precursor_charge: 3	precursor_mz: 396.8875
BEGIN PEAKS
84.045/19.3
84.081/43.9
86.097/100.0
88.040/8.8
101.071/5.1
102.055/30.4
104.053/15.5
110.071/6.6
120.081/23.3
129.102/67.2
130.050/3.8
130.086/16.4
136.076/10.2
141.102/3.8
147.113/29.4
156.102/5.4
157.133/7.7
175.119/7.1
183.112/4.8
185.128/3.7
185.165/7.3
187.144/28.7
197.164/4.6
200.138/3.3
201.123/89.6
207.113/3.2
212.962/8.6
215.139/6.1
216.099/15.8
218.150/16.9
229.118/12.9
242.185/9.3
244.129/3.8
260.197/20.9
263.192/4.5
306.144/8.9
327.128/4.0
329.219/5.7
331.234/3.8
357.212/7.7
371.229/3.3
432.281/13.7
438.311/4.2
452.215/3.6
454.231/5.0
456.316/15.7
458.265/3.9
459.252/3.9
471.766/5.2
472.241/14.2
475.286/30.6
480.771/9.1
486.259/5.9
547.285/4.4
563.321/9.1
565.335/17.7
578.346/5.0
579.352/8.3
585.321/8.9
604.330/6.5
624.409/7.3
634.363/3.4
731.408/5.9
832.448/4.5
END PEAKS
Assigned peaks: Imm-E-H2O 84.045, Imm-K-NH3 84.081, Imm-L/I 86.097, a1 88.040, Imm-Q 101.071, Imm-E 102.055, y1-H2O 129.102, y1-NH3 130.086, y1 147.113, a2 201.123, internal-SQ 216.099, b2 229.118, y2-H2O 242.185, internal-KD 244.129, y2 260.197, a3 329.219, b3 357.212, y3-NH3 371.229, b4-H2O 454.231, y4-NH3 458.265, y8-H2O++ 471.766, b4 472.241, y4 475.286, y8++ 480.771, internal-KDLE 486.259, b5 585.321, y5 604.330, y7 832.448
Peptide: DIKDLESQIK (0.99)
Modified residues: none; Chemical formula: C51H89N13O19; Calculated monoisotopic mass: 1187.6398 Da; Precursor error: +0.8 ppm; Source protein: Myotubularin related protein 6 (MTMR6, A0AAA9S5S3); Position in protein: 567-576; Observed mass: 1187.641 Da; Order taken from the database: D1-I2, S7-Q8

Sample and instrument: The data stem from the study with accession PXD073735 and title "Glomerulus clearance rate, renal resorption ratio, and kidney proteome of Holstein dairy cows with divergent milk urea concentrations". Sample origin: Bos taurus. Sample conditions: strain: German Holstein; material: kidney cortex and medulla; medium: total mixed ration, 15% crude protein. Cleaved with trypsin. The instrument used was Q Exactive HF.